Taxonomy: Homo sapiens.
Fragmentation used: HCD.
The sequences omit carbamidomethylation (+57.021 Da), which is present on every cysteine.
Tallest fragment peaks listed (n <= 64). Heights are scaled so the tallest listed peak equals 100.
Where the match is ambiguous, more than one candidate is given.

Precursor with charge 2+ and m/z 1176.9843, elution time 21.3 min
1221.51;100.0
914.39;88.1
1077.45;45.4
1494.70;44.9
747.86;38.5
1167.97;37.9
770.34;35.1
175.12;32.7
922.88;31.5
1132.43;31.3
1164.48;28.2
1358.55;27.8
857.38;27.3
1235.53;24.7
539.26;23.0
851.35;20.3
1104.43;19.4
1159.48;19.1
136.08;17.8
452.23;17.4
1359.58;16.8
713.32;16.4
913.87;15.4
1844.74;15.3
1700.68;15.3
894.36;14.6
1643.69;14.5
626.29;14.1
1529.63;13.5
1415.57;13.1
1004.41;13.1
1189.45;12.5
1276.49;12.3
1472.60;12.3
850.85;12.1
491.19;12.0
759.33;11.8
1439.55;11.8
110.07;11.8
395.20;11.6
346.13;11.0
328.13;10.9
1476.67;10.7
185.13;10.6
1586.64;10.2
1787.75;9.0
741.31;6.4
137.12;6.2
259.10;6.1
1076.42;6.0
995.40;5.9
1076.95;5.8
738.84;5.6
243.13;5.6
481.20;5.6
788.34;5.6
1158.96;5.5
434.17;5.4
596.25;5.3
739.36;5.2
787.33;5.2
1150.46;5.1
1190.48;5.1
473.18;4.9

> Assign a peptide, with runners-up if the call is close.
SGGGSYGSGGGGGGHGSYGSGSSSGGYR
Estimated confidence: 99%
Could also be: -

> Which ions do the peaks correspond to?
  110.07 imm H
  136.08 imm Y
  175.12 y1
  259.10 b4
  328.13 b5-H2O
  346.13 b5
  395.20 y3
  452.23 y4
  491.19 b6-H2O
  539.26 y5
  626.29 y6
  713.32 y7
  770.34 y8
  850.85 y20++
  851.35 y20++ isotope
  857.38 y9
  894.36 y21++
  913.87 y22-H2O++
  914.39 y10
  922.88 y22++
  995.40 b14
  1004.41 y23++
  1076.42 y25++
  1077.45 y11
  1132.43 b15
  1164.48 y12
  1167.97 precursor-H2O++
  1189.45 b16
  1221.51 y13
  1276.49 b17
  1358.55 y14
  1415.57 y15
  1439.55 b18
  1472.60 y16
  1529.63 y17
  1586.64 y18
  1643.69 y19
  1700.68 y20
  1787.75 y21
  1844.74 y22

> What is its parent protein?
Keratin, type II cytoskeletal 1 (KRT1, P04264), residues 561 to 588.

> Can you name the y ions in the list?
y1, y3, y4, y5, y6, y7, y8, y9, y10, y11, y12, y13, y14, y15, y16, y17, y18, y19, y20, y21, y22, y23 and y25.